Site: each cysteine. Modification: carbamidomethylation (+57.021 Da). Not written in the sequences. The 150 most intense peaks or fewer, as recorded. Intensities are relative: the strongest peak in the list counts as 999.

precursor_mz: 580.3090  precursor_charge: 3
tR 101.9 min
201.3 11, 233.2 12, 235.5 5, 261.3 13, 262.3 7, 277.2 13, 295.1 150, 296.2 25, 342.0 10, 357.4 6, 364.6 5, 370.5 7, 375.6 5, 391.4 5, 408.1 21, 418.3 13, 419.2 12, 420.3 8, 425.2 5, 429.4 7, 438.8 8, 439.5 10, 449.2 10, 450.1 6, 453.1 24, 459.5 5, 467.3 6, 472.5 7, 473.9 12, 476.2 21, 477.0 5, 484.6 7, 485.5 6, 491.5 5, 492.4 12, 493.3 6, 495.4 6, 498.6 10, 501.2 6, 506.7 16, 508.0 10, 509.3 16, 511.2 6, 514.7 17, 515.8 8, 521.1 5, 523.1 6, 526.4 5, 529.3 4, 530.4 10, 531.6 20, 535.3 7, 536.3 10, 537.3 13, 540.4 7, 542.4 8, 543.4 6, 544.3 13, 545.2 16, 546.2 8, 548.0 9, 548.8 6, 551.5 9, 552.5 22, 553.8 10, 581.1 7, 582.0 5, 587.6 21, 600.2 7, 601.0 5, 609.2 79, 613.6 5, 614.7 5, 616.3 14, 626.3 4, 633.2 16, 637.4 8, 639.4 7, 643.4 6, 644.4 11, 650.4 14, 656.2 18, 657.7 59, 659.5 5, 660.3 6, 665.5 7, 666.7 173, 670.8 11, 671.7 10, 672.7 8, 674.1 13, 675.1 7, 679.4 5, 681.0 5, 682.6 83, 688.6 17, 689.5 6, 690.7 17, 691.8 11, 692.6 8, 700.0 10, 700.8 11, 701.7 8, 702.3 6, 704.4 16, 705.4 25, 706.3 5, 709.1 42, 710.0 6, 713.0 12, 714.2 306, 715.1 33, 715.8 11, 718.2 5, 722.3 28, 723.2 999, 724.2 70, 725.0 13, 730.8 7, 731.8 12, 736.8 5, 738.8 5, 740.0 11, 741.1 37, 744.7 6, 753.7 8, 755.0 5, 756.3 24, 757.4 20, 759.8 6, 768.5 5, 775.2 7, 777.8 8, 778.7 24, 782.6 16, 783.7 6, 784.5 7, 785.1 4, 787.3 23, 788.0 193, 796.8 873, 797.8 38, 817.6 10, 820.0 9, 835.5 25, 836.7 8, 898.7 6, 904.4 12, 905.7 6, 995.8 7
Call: DIKQASNFLRGTIFE
How sure: 0.99
Modified residues: none; Formula: C78H123N21O24; Calculated monoisotopic mass: 1737.9050 Da; Precursor mass error: +0.1 ppm; Matched intensity: 60%; Backbone bonds with an ion: 7 of 14; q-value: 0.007; Taxon: Schizosaccharomyces pombe; Precursor neutral mass: 1737.905 Da
Fragment annotation: 295.1: y2; 408.1: y3; 722.3: y6; 835.5: y7; 756.3: y13^2; 453.1: b8^2; 587.6: b10^2; 666.7: b12^2; 723.2: b13^2; 796.8: b14^2; 705.4: y6-NH3; 714.2: b13-H2O^2 or b13-NH3^2; 706.3: y6-NH3 isotope; 836.7: y7 isotope

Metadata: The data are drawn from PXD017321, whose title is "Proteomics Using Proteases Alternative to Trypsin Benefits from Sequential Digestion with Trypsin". Sample source (organism): Schizosaccharomyces pombe OY26. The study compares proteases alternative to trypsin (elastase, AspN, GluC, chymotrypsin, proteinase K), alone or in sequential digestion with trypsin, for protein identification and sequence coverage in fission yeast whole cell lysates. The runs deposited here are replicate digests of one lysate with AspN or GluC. Recorded for this sample: strain: oy26; material: whole cell lysate; extract: in-gel digest with GluC. The sample was digested using Glu-C. Instrument: LTQ Orbitrap Elite, CID. MS2 resolution: low (0.5 m/z tolerance).